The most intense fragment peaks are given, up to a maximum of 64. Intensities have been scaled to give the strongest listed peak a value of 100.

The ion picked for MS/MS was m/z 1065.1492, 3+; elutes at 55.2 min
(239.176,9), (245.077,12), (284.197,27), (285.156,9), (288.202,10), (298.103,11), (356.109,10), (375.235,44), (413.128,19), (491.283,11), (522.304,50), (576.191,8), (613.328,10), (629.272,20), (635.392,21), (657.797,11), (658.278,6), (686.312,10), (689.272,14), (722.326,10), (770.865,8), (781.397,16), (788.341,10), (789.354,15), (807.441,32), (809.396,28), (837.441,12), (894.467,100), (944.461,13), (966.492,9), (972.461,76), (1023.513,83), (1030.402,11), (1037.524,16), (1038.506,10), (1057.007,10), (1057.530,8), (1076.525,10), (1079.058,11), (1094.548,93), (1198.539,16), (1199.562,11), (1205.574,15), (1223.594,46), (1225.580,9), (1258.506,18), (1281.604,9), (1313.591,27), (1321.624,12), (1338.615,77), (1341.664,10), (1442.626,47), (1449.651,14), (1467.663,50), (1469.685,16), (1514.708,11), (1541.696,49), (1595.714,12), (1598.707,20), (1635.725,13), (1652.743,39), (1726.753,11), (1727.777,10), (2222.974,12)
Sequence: ALVLDC[+57.0215]HYPEDEVGQEDEAESD[+57.0215]IFSIR (0.90)
Mods: carbamidomethylation on C6 and carbamidomethylation on D22
Calculated mass: 3192.4194 Da
Bonds covered: 18 of 26
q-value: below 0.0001
Measured neutral mass: 3192.426 Da
Peak assignments: 894.467 (y(7)+) | 1094.548 (y(9)+) | 1023.513 (y(8)+) | 1338.615 (y(11)+) | 972.461 (b(8)+) | 522.304 (y(4)+) | 1467.663 (y(12)+) | 1541.696 (b(13)+) | 1442.626 (b(12)+) | 1223.594 (y(10)+) | 375.235 (y(3)+) | 1652.743 (y(14)+) | 807.441 (y(6)+) | 809.396 (b(7)+) | 284.197 (b(3)+) | 1313.591 (b(11)+) | 635.392 (y(5)+) | 1598.707 (b(14)+) | 781.397 (a(7)+) | 789.354 (y(13)-H2O++) | 1205.574 (y(10)-H2O+) | 1449.651 (y(12)-H2O+) | 1635.725 (y(14)-NH3+) | 944.461 (a(8)+) | 245.077 (internal-ED) | 1595.714 (y(13)+) | 1076.525 (y(9)-H2O+) | 288.202 (y(2)+) | 285.156 (internal-VGQ) | 576.191 (internal-DC[+57.0215]HY)

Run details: Origin (species): Homo sapiens. Conditions of this sample: strain: HEK293T; material: cells; treatment: paclitaxel (mitotic arrest); time: mitosis; medium: DMEM with 10% fetal bovine serum; extract: anti-FLAG immunoprecipitation, in-gel digest. Protease for the digest: trypsin. Data were collected with HCD fragmentation on Q Exactive HF.